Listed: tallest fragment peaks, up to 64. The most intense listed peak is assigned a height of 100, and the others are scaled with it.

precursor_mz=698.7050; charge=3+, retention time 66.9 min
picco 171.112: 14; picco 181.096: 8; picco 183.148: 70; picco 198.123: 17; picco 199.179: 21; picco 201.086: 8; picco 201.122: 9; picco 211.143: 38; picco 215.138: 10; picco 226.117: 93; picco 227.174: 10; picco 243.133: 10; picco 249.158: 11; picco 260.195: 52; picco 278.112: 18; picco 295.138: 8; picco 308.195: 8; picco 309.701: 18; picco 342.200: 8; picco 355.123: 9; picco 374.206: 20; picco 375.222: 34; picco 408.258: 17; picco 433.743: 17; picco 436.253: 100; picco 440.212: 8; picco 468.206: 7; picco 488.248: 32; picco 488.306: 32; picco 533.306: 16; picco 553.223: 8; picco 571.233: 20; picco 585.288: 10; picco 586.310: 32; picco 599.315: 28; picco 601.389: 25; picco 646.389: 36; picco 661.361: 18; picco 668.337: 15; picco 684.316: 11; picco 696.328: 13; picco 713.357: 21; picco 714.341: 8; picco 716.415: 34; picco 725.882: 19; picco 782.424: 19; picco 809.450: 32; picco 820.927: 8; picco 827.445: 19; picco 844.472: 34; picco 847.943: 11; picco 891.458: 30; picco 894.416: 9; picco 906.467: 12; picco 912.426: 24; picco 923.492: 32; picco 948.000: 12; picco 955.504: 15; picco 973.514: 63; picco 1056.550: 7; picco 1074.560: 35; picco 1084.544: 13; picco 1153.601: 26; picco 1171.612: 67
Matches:
* PLPQPIYNPTEQDIIDLK (0.99)
PTMs: none | Intensity explained: 77% | Measured neutral mass: 2093.093 Da
Annotation:
260.195: y2
375.222: y3
488.306: y4
601.389: y5
716.415: y6
844.472: y7
973.514: y8
1074.560: y9
1171.612: y10
586.310: y10(2+)
211.143: b2
308.195: b3
436.253: b4
533.306: b5
646.389: b6
809.450: b7
923.492: b8
827.445: y7-17
955.504: y8-18
1056.550: y9-18
1153.601: y10-18
820.927: y14-18(2+)
906.467: b8-17
183.148: a2
408.258: a4
198.123: internal-PQ-28
199.179: internal-II-28
226.117: internal-PQ
227.174: internal-II
278.112: internal-YN
342.200: internal-DII
374.206: internal-PIY
488.248: internal-PIYN
571.233: internal-PTEQD
599.315: internal-PQPIY
684.316: internal-PTEQDI
713.357: internal-PQPIYN

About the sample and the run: The sample was digested using trypsin. Acquired on Orbitrap Fusion Lumos with HCD.